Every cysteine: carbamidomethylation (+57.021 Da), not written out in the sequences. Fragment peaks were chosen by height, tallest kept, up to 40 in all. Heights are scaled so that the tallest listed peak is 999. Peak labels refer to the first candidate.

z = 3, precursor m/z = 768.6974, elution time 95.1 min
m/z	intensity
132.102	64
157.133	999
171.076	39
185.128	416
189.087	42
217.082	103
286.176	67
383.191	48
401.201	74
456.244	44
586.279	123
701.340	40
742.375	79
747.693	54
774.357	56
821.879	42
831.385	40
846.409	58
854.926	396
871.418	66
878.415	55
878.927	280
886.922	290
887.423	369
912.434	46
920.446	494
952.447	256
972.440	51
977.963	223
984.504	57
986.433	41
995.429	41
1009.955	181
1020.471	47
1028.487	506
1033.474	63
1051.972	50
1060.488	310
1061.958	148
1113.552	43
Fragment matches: {"132.10": "y1 +I", "586.28": "y6", "742.38": "y7 +R", "871.42": "y8 +E", "984.50": "y9 +L", "1113.55": "y10 +E", "774.36": "y13(2+) +MRM[+15.9949]", "886.92": "y15(2+) +PQ", "952.45": "y16(2+) +M", "1009.96": "y17(2+) +D", "1060.49": "y18(2+) +T", "185.13": "b2 +AL", "286.18": "b3 +T", "401.20": "b4 +D", "854.93": "y15-CH4SO(2+)", "878.42": "y15-NH3(2+)", "920.45": "y16-CH4SO(2+)", "977.96": "y17-CH4SO(2+)", "1028.49": "y18-CH4SO(2+)", "1051.97": "y18-NH3(2+)", "383.19": "b4-H2O", "157.13": "a2", "189.09": "internal TD-CO", "217.08": "internal TD", "887.42": "y15(2+) iso1"}
Proposed sequence: ALTDMPQMRM[+15.9949]ELERPGGNEI, probability 65%; else ALTDMPQM[+15.9949]RMELERPGGNEI, probability 20%; else ALTDM[+15.9949]PQMRMELERPGGNEI, probability 10%
Species: Homo sapiens

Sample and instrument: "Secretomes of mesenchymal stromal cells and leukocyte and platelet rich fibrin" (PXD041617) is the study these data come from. Sample source (organism): Homo sapiens. The sample: material: L-PRF conditioned medium; extract: conditioned medium, 3 kDa ultrafiltration. enzyme=trypsin. Mass spectrometer LTQ Orbitrap Elite, fragmentation HCD.